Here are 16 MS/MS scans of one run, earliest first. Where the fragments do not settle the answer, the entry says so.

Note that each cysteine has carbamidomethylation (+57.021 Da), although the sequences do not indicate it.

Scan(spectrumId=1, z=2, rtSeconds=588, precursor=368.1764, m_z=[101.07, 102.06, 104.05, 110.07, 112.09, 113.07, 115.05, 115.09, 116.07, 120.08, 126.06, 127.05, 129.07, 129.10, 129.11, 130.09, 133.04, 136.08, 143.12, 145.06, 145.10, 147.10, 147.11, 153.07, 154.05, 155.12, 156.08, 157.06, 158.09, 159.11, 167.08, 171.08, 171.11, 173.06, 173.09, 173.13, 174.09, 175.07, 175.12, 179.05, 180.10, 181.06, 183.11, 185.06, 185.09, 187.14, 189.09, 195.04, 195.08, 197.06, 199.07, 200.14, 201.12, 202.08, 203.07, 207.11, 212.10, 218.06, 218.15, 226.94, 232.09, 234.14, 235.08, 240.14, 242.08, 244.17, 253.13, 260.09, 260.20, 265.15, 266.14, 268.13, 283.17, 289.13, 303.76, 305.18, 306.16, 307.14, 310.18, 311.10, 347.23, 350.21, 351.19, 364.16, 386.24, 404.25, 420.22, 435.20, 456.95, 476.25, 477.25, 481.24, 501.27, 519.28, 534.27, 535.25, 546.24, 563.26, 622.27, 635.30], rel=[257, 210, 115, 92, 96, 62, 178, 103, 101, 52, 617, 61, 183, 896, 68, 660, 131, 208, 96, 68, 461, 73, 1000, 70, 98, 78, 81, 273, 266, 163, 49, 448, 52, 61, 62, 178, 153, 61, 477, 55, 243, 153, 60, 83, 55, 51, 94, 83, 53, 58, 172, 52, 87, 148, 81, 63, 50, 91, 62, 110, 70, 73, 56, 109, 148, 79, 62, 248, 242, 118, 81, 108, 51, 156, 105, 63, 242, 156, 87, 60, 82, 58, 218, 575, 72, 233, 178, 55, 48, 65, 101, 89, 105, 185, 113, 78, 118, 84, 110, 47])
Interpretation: NSGIGCK
Assignment confidence: 80%
Competing matches: none of these, probability 20%
Fragment assignments: y1-H2O (129.10) | y1-NH3 (130.09) | imm. C(cam) (133.04) | y1 (147.11) | a2 (174.09) | b2-NH3 (185.06) | b2 (202.08) | b3-NH3 (242.08) | y2-H2O (289.13) | y2 (307.14) | y3 (364.16) | y4 (477.25) | y5 (534.27)

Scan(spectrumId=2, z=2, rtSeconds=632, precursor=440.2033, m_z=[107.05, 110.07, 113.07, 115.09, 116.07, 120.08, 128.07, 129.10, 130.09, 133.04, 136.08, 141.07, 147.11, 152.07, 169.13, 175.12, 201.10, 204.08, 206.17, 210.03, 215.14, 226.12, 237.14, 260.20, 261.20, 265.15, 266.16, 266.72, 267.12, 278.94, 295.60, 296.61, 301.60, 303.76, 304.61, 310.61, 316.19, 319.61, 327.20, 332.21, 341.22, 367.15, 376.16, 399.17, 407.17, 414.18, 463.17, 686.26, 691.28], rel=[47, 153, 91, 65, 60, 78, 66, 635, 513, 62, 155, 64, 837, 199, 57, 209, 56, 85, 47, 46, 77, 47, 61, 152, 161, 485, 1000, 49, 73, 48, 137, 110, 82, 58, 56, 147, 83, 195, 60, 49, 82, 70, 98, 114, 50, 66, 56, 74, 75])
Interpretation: none found

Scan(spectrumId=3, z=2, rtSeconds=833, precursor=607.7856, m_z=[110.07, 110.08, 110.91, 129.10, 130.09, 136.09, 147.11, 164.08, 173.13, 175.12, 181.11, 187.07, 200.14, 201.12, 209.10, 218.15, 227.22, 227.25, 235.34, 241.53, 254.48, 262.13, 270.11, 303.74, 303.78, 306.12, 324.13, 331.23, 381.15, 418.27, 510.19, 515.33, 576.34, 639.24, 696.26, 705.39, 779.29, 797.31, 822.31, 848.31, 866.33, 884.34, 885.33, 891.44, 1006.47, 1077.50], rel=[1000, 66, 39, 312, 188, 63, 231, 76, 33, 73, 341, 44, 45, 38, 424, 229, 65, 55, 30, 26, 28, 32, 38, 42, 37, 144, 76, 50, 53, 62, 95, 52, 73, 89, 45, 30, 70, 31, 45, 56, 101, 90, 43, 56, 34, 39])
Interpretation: HADGEEGTSLAK
Assignment confidence: 99%
Mods: none | Matched intensity: 81% | Cleavages seen: 11 of 11
Fragment assignments: imm. H (110.07) | y1-H2O (129.10) | y1-NH3 (130.09) | y1 (147.11) | a2 (181.11) | int(AD) (187.07) | y2-H2O (200.14) | y2-NH3 (201.12) | b2 (209.10) | y2 (218.15) | b3-H2O (306.12) | b3 (324.13) | y3 (331.23) | b4 (381.15) | y4 (418.27) | b5 (510.19) | y6 (576.34) | b6 (639.24) | b7 (696.26) | b8-H2O (779.29) | b8 (797.31) | b9-H2O (866.33) | b9 (884.34) | y9 (891.44) | y10 (1006.47) | y11 (1077.50)

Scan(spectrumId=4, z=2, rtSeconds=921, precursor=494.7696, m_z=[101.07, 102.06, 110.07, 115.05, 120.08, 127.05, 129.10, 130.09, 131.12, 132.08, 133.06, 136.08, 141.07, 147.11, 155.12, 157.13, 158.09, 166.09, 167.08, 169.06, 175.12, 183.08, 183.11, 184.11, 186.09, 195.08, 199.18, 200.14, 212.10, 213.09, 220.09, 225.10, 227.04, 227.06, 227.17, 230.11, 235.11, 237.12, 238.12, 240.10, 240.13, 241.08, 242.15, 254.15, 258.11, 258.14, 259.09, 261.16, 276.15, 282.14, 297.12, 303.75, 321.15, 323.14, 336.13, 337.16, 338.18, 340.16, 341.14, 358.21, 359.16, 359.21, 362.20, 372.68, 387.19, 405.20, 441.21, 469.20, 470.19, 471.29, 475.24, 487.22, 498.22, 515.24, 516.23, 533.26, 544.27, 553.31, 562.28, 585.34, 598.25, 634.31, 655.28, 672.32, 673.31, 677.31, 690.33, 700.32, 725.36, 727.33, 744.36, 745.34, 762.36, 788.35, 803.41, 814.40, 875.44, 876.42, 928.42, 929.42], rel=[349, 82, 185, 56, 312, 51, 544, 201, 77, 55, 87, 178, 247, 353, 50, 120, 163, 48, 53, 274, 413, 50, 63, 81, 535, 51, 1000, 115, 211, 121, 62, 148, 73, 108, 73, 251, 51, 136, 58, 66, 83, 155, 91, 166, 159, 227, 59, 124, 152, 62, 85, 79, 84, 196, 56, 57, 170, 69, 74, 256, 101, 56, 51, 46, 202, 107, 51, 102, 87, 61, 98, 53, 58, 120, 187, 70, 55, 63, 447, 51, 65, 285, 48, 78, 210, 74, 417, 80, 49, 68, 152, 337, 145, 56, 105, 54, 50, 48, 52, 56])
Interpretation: LIQTQEEK
Assignment confidence: 99%
Mods: none | Matched intensity: 34% | Cleavages seen: 7 of 7
Fragment assignments: imm. Q (101.07) | imm. E (102.06) | y1-H2O (129.10) | y1-NH3 (130.09) | y1 (147.11) | a2 (199.18) | b2 (227.17) | y2-H2O (258.14) | y2 (276.15) | int(TQE) (359.16) | y6-H2O^2 (372.68) | y3-H2O (387.19) | y3 (405.20) | int(QTQE) (487.22) | y4-H2O (515.24) | y4-NH3 (516.23) | y4 (533.26) | y5 (634.31) | y6-H2O (744.36) | y6-NH3 (745.34) | y6 (762.36) | y7 (875.44)

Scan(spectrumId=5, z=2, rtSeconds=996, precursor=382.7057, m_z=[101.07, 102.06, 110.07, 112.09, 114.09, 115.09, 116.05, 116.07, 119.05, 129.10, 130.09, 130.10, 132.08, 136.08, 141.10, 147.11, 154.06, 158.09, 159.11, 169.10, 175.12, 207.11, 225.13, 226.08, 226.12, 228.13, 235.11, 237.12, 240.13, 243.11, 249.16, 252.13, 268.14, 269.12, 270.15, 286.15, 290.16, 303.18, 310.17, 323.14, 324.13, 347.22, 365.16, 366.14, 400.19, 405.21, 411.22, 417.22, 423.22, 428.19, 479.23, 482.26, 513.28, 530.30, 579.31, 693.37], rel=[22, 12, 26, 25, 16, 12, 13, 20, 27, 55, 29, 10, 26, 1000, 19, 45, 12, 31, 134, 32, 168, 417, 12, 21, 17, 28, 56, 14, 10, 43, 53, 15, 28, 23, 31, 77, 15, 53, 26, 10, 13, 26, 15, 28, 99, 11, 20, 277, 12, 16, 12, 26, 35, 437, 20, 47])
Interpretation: LSGFGQR
Assignment confidence: 80%
Competing matches: LSFGGQR, probability 10%
Fragment assignments for the leading candidate: imm. Q (101.07) | imm. R-NH3 (112.09) | y1-NH3 (158.09) | y1 (175.12) | b3-H2O (240.13) | y2-NH3 (286.15) | y2 (303.18) | b4 (405.21)

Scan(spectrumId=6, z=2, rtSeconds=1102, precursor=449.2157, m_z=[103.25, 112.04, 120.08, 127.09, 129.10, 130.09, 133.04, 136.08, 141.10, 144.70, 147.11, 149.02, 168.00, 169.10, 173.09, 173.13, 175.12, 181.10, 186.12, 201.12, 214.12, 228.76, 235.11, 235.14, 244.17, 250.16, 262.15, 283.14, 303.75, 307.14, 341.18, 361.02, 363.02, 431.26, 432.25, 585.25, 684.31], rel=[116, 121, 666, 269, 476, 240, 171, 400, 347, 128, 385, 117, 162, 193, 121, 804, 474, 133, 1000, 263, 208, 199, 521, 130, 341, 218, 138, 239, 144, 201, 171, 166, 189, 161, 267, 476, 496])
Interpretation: NVVYCSR
Assignment confidence: 55%
Competing matches: none of these, probability 45%
Fragment assignments: imm. C(cam) (133.04) | imm. Y (136.08) | y1 (175.12) | a2 (186.12) | b2 (214.12) | y2 (262.15) | y4 (585.25) | y5 (684.31)

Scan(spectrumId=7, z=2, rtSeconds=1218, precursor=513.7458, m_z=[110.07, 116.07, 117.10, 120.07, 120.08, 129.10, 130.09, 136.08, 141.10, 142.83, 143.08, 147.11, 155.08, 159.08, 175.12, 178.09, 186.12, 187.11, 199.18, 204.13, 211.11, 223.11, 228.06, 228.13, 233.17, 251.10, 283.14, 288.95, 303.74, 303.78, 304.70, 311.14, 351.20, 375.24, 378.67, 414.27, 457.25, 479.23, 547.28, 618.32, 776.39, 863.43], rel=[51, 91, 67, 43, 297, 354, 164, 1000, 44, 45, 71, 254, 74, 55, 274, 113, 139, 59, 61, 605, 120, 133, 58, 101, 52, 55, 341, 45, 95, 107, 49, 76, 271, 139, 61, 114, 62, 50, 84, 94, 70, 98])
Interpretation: YSGTAGDSLR
Assignment confidence: 99%
Mods: none | Matched intensity: 32% | Cleavages seen: 6 of 9
Fragment assignments: imm. Y (136.08) | y1 (175.12) | a2 (223.11) | b2 (251.10) | y3 (375.24) | y5 (547.28) | y6 (618.32) | y8 (776.39) | y9 (863.43)

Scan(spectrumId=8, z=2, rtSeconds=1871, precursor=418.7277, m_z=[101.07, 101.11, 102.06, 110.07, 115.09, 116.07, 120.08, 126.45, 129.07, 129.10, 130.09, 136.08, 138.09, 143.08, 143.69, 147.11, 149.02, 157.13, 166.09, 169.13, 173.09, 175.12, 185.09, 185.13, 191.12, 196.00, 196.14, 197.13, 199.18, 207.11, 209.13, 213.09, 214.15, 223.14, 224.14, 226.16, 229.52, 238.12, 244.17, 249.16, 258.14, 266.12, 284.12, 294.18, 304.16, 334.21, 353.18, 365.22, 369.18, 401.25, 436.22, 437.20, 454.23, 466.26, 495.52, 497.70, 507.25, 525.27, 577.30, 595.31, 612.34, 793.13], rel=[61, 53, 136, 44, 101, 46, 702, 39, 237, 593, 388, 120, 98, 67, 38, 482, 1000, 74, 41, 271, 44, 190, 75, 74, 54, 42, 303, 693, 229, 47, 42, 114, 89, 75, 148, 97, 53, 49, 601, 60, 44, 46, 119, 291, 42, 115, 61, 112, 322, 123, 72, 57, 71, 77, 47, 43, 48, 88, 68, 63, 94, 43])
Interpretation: QIETAFK
Assignment confidence: 95%
Mods: none | Matched intensity: 36% | Cleavages seen: 5 of 6
Fragment assignments: a1 (101.07) | imm. K (101.11) | imm. E (102.06) | imm. F (120.08) | y1-H2O (129.10) | y1-NH3 (130.09) | y1 (147.11) | a2 (214.15) | b2-H2O (224.14) | y2 (294.18) | b3-H2O (353.18) | y3 (365.22) | b4-H2O (454.23) | y4 (466.26) | b5-H2O (525.27) | y5-H2O (577.30) | y5 (595.31)

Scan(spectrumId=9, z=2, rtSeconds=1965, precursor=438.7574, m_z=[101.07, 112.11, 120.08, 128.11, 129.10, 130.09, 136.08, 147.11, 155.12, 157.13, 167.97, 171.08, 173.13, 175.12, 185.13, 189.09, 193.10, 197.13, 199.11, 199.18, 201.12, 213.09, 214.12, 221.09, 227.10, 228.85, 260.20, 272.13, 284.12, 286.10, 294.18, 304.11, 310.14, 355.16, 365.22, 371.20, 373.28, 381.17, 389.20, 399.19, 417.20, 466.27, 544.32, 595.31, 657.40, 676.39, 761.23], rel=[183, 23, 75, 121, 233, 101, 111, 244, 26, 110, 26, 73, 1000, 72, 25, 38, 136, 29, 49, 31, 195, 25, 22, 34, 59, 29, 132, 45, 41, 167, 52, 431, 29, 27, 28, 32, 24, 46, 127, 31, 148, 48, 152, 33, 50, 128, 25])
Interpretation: TVSTDIIK
Assignment confidence: 75%
Competing matches: none of these, probability 25%
Fragment assignments: y1-H2O (129.10) | y1-NH3 (130.09) | y1 (147.11) | int(ST-H2O) (171.08) | a2 (173.13) | int(ST) (189.09) | b2 (201.12) | y2 (260.20) | int(STD-H2O) (286.10) | int(STD) (304.11) | y3 (373.28) | b4 (389.20) | int(STDI) (417.20) | y6 (676.39)

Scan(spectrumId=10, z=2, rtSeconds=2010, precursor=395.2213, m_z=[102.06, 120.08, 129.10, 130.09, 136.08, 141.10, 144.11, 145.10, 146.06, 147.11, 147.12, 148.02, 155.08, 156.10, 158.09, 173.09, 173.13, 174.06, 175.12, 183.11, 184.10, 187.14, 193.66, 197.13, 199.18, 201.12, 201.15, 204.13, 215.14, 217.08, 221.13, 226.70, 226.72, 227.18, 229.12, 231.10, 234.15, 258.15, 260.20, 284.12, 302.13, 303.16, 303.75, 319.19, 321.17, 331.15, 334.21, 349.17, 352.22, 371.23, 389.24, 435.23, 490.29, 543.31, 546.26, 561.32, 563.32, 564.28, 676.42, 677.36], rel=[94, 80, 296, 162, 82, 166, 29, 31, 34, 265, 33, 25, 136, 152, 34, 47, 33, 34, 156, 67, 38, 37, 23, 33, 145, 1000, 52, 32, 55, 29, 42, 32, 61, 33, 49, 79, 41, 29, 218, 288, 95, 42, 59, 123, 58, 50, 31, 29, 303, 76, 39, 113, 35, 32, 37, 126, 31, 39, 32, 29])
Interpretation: DIATELK
Assignment confidence: 95%
Mods: none | Matched intensity: 49% | Cleavages seen: 5 of 6
Fragment assignments: imm. E (102.06) | y1-H2O (129.10) | y1-NH3 (130.09) | y1 (147.11) | a2 (201.12) | b2 (229.12) | y2 (260.20) | int(ATE-H2O) (284.12) | int(ATE) (302.13) | y3-H2O (371.23) | y3 (389.24) | y4 (490.29) | y5 (561.32)

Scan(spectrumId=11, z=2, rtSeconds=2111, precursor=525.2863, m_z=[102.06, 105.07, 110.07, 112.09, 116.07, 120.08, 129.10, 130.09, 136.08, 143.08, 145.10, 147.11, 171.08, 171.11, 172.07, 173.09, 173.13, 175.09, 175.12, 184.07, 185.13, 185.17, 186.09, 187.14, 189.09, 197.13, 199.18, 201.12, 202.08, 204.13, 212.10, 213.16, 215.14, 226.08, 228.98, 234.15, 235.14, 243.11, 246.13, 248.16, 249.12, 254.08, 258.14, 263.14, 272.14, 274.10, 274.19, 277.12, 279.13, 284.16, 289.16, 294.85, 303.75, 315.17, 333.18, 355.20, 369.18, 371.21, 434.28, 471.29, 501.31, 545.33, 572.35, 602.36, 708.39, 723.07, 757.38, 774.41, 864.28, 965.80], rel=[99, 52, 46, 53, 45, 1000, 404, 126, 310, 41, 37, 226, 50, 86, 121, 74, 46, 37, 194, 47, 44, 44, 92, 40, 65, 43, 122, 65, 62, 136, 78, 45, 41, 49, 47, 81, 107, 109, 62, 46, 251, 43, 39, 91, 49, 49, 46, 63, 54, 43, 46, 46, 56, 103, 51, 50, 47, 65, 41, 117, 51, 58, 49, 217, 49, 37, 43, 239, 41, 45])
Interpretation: NGAVYVIEGK
Assignment confidence: 95%
Mods: none | Matched intensity: 28% | Cleavages seen: 7 of 9
Fragment assignments: imm. E (102.06) | y1-H2O (129.10) | y1-NH3 (130.09) | imm. Y (136.08) | y1 (147.11) | b2 (172.07) | y2 (204.13) | b3-NH3 (226.08) | b3 (243.11) | y3-H2O (315.17) | y3 (333.18) | y5 (545.33) | y6 (708.39)

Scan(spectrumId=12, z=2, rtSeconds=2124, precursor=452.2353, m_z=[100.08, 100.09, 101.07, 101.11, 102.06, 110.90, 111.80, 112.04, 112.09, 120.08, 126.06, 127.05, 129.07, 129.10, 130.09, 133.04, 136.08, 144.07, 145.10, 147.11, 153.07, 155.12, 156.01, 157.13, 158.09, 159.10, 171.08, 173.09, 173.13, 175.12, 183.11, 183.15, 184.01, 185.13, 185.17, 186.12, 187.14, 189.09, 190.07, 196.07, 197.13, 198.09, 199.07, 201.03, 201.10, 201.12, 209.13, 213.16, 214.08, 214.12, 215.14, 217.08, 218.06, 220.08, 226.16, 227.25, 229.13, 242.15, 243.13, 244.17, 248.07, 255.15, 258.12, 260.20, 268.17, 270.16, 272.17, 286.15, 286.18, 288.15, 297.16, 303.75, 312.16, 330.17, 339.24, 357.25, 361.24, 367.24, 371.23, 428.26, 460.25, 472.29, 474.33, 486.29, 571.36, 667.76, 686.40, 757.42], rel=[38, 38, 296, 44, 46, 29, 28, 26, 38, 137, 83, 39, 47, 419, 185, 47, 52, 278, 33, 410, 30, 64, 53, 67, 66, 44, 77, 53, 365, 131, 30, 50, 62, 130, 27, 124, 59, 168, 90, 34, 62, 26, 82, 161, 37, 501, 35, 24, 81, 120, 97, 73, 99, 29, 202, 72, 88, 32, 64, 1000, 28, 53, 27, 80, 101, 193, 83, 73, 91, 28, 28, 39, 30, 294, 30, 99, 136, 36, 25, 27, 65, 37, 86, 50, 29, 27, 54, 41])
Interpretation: GCSLEIPK
Assignment confidence: 75%
Competing matches: none of these, probability 25%
Fragment assignments: imm. K (101.11) | imm. E (102.06) | y1-H2O (129.10) | y1-NH3 (130.09) | imm. C(cam) (133.04) | y1 (147.11) | a2 (190.07) | b2 (218.06) | y2-H2O (226.16) | y2 (244.17) | int(SLE-H2O) (312.16) | int(SLE) (330.17) | y3-H2O (339.24) | y3 (357.25) | y4 (486.29) | y6 (686.40)

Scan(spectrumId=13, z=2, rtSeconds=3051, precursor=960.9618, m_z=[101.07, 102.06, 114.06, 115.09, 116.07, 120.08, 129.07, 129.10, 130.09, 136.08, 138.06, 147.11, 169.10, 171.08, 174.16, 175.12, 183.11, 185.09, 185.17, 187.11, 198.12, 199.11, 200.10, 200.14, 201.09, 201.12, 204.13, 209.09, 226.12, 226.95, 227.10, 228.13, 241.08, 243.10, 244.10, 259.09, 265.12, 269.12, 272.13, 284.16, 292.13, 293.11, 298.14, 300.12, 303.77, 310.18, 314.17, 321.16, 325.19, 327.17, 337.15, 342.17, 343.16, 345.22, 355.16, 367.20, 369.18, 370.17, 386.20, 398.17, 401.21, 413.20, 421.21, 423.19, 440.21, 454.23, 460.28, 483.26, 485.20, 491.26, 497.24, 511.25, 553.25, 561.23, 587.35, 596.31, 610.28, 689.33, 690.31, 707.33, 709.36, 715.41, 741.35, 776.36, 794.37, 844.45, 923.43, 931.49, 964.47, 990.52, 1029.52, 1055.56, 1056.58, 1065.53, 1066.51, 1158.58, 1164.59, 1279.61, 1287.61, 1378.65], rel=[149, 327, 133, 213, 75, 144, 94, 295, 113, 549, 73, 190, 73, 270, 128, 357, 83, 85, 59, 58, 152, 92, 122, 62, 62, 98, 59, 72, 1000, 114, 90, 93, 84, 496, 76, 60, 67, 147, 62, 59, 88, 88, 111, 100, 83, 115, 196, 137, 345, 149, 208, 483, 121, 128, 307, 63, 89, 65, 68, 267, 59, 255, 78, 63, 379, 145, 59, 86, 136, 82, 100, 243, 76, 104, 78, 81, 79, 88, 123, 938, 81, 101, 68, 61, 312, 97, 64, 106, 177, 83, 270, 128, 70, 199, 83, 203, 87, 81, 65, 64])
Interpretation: STEPQVDVTGLSPGNEYK
Assignment confidence: 99%
Mods: none | Matched intensity: 42% | Cleavages seen: 9 of 17
Fragment assignments: imm. Q (101.07) | imm. E (102.06) | y1-H2O (129.10) | y1-NH3 (130.09) | imm. Y (136.08) | y1 (147.11) | b2-H2O (171.08) | int(PGN) (269.12) | b3-H2O (300.12) | y2 (310.18) | int(VDV) (314.17) | int(PQV) (325.19) | int(EPQ-H2O) (337.15) | int(EPQ) (355.16) | int(PGNE) (398.17) | y3-H2O (421.21) | int(PQVD) (440.21) | int(EPQV) (454.23) | int(PGNEY) (561.23) | y5 (610.28) | y6-H2O (689.33) | y6-NH3 (690.31) | y6 (707.33) | y7-H2O (776.36) | y7 (794.37) | y9 (964.47) | y10 (1065.53) | y11 (1164.59) | y12 (1279.61)

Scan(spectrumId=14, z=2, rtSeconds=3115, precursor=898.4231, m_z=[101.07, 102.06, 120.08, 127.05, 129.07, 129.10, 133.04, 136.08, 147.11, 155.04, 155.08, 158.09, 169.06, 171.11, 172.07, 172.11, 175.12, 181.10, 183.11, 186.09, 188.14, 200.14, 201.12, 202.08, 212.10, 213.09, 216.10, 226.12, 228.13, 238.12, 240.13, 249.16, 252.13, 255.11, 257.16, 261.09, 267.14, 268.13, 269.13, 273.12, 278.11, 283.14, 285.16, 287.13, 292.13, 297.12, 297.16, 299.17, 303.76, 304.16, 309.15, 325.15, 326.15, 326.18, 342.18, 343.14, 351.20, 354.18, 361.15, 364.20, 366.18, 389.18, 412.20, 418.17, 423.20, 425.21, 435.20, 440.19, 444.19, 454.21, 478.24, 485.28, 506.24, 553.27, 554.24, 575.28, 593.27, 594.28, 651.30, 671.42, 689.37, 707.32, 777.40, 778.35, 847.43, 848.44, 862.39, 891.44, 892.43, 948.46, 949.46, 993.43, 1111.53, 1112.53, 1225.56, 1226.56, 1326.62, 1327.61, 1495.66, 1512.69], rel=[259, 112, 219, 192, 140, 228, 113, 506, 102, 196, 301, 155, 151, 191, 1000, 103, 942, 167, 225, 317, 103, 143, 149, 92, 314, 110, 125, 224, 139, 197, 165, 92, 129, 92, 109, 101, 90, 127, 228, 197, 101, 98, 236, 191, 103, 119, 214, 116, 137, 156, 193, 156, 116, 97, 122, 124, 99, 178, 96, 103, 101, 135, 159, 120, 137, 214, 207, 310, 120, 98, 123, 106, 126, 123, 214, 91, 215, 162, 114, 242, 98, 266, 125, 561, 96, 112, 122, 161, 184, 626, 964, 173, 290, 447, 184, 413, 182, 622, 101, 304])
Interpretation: GNIGQTNYGLANSAMER
Assignment confidence: 99%
Mods: none | Matched intensity: 38% | Cleavages seen: 15 of 16
Fragment assignments: imm. Q (101.07) | imm. E (102.06) | imm. Y (136.08) | b2-NH3 (155.04) | y1-NH3 (158.09) | b2 (172.07) | y1 (175.12) | int(ANS-H2O) (255.11) | a3 (257.16) | b3-H2O (267.14) | b3-NH3 (268.13) | int(ANS) (273.12) | b3 (285.16) | y2-NH3 (287.13) | int(IGQ) (299.17) | y2 (304.16) | b4-NH3 (325.15) | b4 (342.18) | y3-NH3 (418.17) | y3 (435.20) | y4 (506.24) | b6-H2O (553.27) | y5 (593.27) | y6 (707.32) | y7 (778.35) | y8 (891.44) | y9 (948.46) | y10 (1111.53) | y11 (1225.56) | y12 (1326.62)

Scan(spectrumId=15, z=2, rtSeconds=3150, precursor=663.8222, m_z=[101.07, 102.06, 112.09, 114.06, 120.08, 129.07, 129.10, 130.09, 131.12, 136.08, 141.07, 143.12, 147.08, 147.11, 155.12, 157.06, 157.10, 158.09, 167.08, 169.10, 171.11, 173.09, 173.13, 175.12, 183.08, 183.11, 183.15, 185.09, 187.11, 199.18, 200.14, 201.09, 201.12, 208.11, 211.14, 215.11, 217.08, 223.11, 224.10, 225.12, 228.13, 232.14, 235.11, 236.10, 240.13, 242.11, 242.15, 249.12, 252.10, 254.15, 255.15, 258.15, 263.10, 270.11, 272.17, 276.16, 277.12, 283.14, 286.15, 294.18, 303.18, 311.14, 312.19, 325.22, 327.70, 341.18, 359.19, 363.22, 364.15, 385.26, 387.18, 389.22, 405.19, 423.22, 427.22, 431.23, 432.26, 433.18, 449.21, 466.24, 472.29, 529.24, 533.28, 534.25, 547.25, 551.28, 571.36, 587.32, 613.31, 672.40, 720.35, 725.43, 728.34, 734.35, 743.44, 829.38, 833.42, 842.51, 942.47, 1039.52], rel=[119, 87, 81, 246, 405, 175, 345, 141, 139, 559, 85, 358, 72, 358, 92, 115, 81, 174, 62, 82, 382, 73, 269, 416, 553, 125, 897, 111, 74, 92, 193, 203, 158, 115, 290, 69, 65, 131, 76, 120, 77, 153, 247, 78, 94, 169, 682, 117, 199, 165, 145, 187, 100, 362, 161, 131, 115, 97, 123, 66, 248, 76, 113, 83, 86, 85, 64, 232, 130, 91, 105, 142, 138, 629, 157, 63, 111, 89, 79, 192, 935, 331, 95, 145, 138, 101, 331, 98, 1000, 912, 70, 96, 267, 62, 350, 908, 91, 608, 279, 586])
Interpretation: (ac)-ASSPITDFYAGR
Assignment confidence: 99%
Mods: acetylation on the N-terminus | Matched intensity: 34% | Cleavages seen: 11 of 11
Fragment assignments: imm. R-NH3 (112.09) | b1 (114.06) | imm. F (120.08) | imm. Y (136.08) | y1-NH3 (158.09) | a2 (173.09) | y1 (175.12) | b2-H2O (183.08) | b2 (201.09) | y2-NH3 (215.11) | y2 (232.14) | b3-H2O (270.11) | y3-NH3 (286.15) | int(PIT-H2O) (294.18) | y3 (303.18) | int(PIT) (312.19) | int(TDF) (364.15) | int(PITD) (427.22) | y4-NH3 (449.21) | y4 (466.24) | y5 (613.31) | y6 (728.34) | y7 (829.38) | y8 (942.47) | y9 (1039.52)

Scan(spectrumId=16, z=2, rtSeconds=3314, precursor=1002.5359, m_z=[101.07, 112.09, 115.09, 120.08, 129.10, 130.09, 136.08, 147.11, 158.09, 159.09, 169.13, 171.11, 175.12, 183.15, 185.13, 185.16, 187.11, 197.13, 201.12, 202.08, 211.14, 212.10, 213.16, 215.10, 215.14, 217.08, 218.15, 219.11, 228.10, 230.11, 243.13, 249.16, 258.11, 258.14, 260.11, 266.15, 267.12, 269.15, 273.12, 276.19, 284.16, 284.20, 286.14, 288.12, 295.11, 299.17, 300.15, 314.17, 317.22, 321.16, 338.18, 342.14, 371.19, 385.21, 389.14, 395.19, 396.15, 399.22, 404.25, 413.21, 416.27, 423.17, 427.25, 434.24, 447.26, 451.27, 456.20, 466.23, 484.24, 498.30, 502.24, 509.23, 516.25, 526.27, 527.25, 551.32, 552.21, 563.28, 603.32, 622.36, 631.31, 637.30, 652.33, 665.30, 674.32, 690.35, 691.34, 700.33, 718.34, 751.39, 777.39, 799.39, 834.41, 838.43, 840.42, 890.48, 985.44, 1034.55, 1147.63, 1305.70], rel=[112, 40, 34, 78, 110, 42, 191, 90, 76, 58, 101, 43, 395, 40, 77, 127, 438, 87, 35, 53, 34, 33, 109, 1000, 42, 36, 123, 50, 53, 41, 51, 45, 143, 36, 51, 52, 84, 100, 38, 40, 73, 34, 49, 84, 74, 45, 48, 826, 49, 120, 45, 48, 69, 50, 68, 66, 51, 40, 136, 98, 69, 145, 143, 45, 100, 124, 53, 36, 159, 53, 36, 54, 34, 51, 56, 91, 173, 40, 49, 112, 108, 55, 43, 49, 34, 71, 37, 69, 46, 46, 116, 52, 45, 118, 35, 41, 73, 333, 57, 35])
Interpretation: DVVIANSGTLPVSEAFSVAK
Assignment confidence: 99%
Mods: none | Matched intensity: 55% | Cleavages seen: 14 of 19
Fragment assignments: imm. F (120.08) | y1-H2O (129.10) | y1-NH3 (130.09) | y1 (147.11) | int(PV-CO) (169.13) | int(VA) (171.11) | int(LP-CO) (183.15) | int(IA) (185.13) | int(VI-CO) (185.16) | a2 (187.11) | int(PV) (197.13) | y2-NH3 (201.12) | int(NS) (202.08) | int(LP) (211.14) | int(VI) (213.16) | b2 (215.10) | int(TL) (215.14) | int(SE) (217.08) | y2 (218.15) | int(AF) (219.11) | int(SVA) (258.14) | int(PVS-H2O) (266.15) | int(ANS) (273.12) | int(PVS) (284.16) | int(VIA) (284.20) | int(SEA) (288.12) | int(IAN) (299.17) | b3 (314.17) | y3 (317.22) | y4 (404.25) | b4 (427.25) | int(PVSEA) (484.24) | y5 (551.32) | y6 (622.36) | int(PVSEAF) (631.31) | y7 (751.39) | y8 (838.43) | y10 (1034.55) | y11 (1147.63) | y13 (1305.70)

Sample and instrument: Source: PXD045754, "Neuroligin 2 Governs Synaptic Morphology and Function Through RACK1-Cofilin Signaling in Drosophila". The material is from Drosophila melanogaster. The sample: extract: affinity pull-down. The peptides result from digestion with trypsin. Instrument: Q Exactive, HCD.